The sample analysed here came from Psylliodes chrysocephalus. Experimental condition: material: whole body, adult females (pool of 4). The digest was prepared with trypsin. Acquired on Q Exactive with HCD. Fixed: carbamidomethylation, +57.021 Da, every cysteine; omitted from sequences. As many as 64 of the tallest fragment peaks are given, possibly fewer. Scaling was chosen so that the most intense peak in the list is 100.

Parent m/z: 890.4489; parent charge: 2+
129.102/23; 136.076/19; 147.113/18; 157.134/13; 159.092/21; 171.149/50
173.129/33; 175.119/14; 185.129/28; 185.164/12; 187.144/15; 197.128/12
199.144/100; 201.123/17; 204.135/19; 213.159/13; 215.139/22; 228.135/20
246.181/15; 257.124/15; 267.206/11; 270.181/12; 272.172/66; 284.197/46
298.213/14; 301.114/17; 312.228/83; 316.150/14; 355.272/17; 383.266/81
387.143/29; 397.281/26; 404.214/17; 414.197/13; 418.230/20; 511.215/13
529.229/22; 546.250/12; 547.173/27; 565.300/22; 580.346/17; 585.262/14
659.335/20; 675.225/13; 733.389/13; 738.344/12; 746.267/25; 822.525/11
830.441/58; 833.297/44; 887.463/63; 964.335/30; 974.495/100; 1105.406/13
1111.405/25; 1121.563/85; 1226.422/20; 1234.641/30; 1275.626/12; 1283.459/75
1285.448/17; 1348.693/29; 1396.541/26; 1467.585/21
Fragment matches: y10 (974.495), y11 (1121.563), y9 (887.463), y8 (830.441), y12 (1234.641), y13 (1348.693), y1-H2O (129.102), y5 (565.300), b6-NH3 (529.229), y4 (418.230), b7 (659.335), y1 (147.113), b4-H2O (301.114), y2 (246.181), b5-H2O (414.197), y7 (733.389), b6 (546.250)
Potential peptides:
1. SSSGLNLFSGPPAFGDVK (high)
Matched intensity: 31%; Cleavages seen: 11 of 17; From protein: Eukaryotic translation initiation factor 2A (PSYICH_LOCUS9688, A0A9P0CVC7); Location: 9-26; Order not shown by the fragments: S1-L5, P12-A13, G15-D16